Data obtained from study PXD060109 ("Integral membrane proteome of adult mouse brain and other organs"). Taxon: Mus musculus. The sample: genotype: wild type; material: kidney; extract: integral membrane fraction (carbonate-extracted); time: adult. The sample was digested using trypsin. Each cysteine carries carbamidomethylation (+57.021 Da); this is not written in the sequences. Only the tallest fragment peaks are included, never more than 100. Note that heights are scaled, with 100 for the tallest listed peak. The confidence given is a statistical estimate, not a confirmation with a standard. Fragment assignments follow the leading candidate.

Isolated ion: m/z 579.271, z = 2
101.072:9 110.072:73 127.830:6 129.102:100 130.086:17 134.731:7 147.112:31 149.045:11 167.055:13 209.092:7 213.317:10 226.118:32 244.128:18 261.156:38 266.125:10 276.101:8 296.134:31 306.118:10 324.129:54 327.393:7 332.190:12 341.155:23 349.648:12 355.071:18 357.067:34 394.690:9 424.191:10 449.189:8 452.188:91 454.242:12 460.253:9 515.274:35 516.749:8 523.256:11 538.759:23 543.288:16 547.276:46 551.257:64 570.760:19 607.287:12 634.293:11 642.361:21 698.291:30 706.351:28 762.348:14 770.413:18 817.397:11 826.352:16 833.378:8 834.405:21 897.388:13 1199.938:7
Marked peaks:
y1: 147.112
y2: 261.156
y3: 332.190
y4: 460.253
y5: 607.287
y6: 706.351
y7: 834.405
b3: 324.129
b4: 452.188
b5: 551.257
b6: 698.291
b6++: 349.648
b7: 826.352
b8: 897.388
b8++: 449.189
y1-H2O: 129.102
y1-NH3: 130.086
y2-NH3: 244.128
y5-CH4SO: 543.288
y7-CH4SO: 770.413
y7-NH3: 817.397
b3-H2O: 306.118
b6-CH4SO: 634.293
b7-CH4SO: 762.348
a3: 296.134
a4: 424.191
precursor-NH3++: 570.760
internal-HQ: 266.125
internal-M(ox)Q: 276.101
immonium Q: 101.072
immonium H: 110.072
Rank 1: (fo)-GTHQVM(ox)QANK [90%]
Modifications: formylation on the N-terminus and oxidation on M6 | Molecular formula: C46H76N16O17S | Theoretical neutral mass: 1156.5295 Da | Intensity explained: 70% | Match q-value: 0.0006 | Taxon: Mus musculus | Observed mass: 1156.527 Da | Order not fixed by the main ion series: G1-H3